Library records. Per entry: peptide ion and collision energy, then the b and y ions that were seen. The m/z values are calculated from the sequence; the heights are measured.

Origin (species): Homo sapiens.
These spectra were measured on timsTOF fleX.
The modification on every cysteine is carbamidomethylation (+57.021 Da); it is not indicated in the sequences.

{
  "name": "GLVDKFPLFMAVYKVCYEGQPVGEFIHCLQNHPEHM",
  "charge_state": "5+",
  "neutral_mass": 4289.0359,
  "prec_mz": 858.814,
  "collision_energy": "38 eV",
  "masses": [650.271, 708.319, 846.375, 870.508, 874.885, 892.373, 924.419, 934.994, 972.946, 1005.457, 1016.525, 1017.577, 1065.486, 1081.047, 1109.557, 1130.007, 1148.617, 1165.488, 1173.587, 1211.539],
  "heights": [12, 21, 16, 12, 31, 7, 31, 24, 100, 20, 26, 41, 24, 26, 24, 37, 25, 32, 27, 12],
  "label": ["y5", "y11^2+", "y13^2+", "b8", "y14^2+", "y7", "y15^2+", "b16^2+", "y16^2+", "y8", "b17^2+", "b9", "y18^2+", "b18^2+", "b19^2+", "y19^2+", "b10", "y9", "b20^2+", "y20^2+"]
}

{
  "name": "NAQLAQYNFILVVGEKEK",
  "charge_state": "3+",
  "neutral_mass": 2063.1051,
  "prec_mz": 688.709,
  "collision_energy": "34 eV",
  "masses": [427.230, 626.326, 788.451, 789.389, 875.991, 901.535, 903.432, 940.020, 975.538, 1014.619, 1050.500, 1161.688],
  "heights": [19, 25, 23, 42, 25, 6, 26, 22, 33, 100, 6, 17],
  "label": ["b4", "b6", "y7", "b7", "y15^2+", "y8", "b8", "y16^2+", "y17^2+", "y9", "b9", "y10"]
}

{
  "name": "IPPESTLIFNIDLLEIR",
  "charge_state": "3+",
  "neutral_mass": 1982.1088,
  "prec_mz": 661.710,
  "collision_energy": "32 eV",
  "masses": [758.441, 851.487, 871.525, 886.993, 985.568, 998.556, 1112.599, 1132.636, 1358.804],
  "heights": [11, 43, 32, 60, 79, 48, 11, 100, 25],
  "label": ["y6", "b8", "y7", "y15^2+", "y8", "b9", "b10", "y9", "y11"]
}

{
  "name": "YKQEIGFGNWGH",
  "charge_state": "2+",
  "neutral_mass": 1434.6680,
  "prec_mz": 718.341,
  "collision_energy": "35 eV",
  "masses": [719.372, 774.332, 887.416, 923.462, 1016.458, 1037.505, 1144.517],
  "heights": [13, 14, 62, 32, 64, 100, 53],
  "label": ["b6", "y7", "y8", "b8", "y9", "b9", "y10"]
}

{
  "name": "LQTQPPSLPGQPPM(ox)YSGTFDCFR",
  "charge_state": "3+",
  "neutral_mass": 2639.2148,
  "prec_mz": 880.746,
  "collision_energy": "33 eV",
  "masses": [865.478, 888.379, 902.383, 944.921, 962.531, 989.415, 1019.552, 1036.964, 1085.490, 1147.611, 1152.478],
  "heights": [10, 58, 60, 48, 24, 12, 86, 27, 100, 12, 35],
  "label": ["b8", "y15^2+", "y7", "y16^2+", "b9", "y8", "b10", "y18^2+", "y19^2+", "b11", "y9"]
}

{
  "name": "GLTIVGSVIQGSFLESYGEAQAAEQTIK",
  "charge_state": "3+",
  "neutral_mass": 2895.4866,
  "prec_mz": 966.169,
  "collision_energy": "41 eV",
  "masses": [888.479, 959.516, 968.578, 1085.537, 1088.558, 1145.580, 1308.643],
  "heights": [18, 38, 98, 100, 42, 55, 40],
  "label": ["y8", "y9", "b10", "y20^2+", "y10", "y11", "y12"]
}

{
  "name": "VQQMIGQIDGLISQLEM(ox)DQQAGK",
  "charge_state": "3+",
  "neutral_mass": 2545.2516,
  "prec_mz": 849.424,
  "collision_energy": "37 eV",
  "masses": [767.383, 785.397, 824.896, 881.438, 898.482, 922.393, 973.978, 1013.508, 1035.478, 1070.530, 1163.536, 1183.614],
  "heights": [11, 56, 51, 10, 100, 70, 50, 60, 59, 50, 24, 11],
  "label": ["y14^2+", "b7", "y15^2+", "y16^2+", "b8", "y8", "y18^2+", "b9", "y9", "b10", "y10", "b11"]
}

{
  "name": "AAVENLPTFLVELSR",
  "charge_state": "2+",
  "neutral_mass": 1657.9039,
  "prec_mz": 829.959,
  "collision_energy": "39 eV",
  "masses": [943.488, 964.546, 1056.572, 1061.599, 1155.641, 1174.683, 1288.726],
  "heights": [67, 57, 19, 100, 74, 16, 77],
  "label": ["b9", "y8", "b10", "y9", "b11", "y10", "y11"]
}

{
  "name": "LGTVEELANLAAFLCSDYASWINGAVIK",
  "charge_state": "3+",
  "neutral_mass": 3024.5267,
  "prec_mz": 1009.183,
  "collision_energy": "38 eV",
  "masses": [813.435, 848.922, 900.530, 922.456, 927.478, 957.975, 987.562, 993.493, 1040.562, 1050.035, 1058.599, 1111.599, 1221.663],
  "heights": [41, 74, 16, 68, 19, 100, 65, 19, 60, 72, 63, 76, 75],
  "label": ["b8", "y15^2+", "y8", "y16^2+", "b9", "y17^2+", "y9", "y18^2+", "b10", "y19^2+", "y10", "b11", "y11"]
}